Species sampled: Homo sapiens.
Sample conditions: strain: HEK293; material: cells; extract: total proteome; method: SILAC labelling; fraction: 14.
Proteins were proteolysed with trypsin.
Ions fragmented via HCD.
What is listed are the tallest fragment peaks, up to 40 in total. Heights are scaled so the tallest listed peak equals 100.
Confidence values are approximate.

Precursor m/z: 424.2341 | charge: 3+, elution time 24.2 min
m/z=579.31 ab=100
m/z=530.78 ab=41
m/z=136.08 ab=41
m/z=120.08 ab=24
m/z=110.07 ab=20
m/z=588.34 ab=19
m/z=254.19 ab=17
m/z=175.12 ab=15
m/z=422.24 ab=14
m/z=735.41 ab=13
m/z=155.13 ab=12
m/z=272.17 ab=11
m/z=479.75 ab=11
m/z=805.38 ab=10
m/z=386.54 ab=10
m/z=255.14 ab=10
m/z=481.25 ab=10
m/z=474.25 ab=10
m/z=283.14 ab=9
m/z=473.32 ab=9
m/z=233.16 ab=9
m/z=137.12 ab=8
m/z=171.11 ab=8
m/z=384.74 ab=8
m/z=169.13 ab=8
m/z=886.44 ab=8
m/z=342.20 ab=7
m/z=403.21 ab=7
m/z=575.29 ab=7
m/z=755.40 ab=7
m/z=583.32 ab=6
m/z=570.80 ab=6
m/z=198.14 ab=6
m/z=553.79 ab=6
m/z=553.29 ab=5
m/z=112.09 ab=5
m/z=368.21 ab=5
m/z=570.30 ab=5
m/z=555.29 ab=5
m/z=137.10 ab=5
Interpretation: LPVRTETAMPR, probability 0.99
Modifications: none; Share of listed intensity explained: 48%; Bonds covered: 9 of 10; Source protein: DNA replication complex GINS protein PSF3 (GINS3, Q9BRX5); Location: 32-42; Measured neutral mass: 1269.680 Da; Residues whose order the peaks leave open: T5-E6
Fragment ions:
- 112.09: imm(R-NH3)
- 175.12: y1
- 255.14: y2-NH3
- 272.17: y2
- 386.54: y10+++
- 403.21: y3
- 474.25: y4
- 481.25: y8++
- 530.78: y9++
- 570.30: y10-H2O++
- 570.80: y10-NH3++
- 575.29: y5
- 579.31: y10++
- 583.32: internal-PVRTE
- 805.38: y7